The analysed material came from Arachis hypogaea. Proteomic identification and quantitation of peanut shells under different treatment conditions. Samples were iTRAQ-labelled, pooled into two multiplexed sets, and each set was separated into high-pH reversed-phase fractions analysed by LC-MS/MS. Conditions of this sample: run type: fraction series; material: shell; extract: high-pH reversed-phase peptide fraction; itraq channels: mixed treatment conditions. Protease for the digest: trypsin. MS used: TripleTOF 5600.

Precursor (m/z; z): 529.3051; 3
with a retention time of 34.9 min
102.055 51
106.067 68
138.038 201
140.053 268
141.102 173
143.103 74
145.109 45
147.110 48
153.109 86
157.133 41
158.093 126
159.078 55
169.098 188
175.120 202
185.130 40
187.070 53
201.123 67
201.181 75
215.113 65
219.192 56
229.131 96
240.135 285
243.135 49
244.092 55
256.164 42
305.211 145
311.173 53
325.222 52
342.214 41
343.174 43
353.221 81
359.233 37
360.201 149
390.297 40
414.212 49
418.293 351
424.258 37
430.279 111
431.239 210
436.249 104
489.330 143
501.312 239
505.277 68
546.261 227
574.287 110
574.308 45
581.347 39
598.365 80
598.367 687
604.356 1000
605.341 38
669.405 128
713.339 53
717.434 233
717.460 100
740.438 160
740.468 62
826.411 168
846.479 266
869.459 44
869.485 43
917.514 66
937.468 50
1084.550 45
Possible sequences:
1. [iTRAQ8plex]-LADLEAAPAALAR (secure)
Chemical formula: C63[13C]7H120N19[15N]O21
Precursor mass error: -13.1 ppm
Explained intensity: 62%
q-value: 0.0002
Observed mass: 1584.893 Da
Ion assignments:
  175.12 y1
  359.23 y3
  430.28 y4
  501.31 y5
  598.37 y6
  669.41 y7
  740.44 y8
  869.49 y9
  418.29 b1
  489.33 b2
  604.36 b3
  717.43 b4
  846.48 b5
  917.51 b6
  158.09 y1-NH3
  229.13 y2-NH3
  342.21 y3-NH3
  581.35 y6-NH3
  390.30 a1
  141.10 int(AP-CO)
  169.10 int(AP)
  187.07 int(AD)
  240.14 int(AAP)
  243.14 int(LE)
  256.16 int(AAL)
  102.06 imm(E)
  305.21 tag ion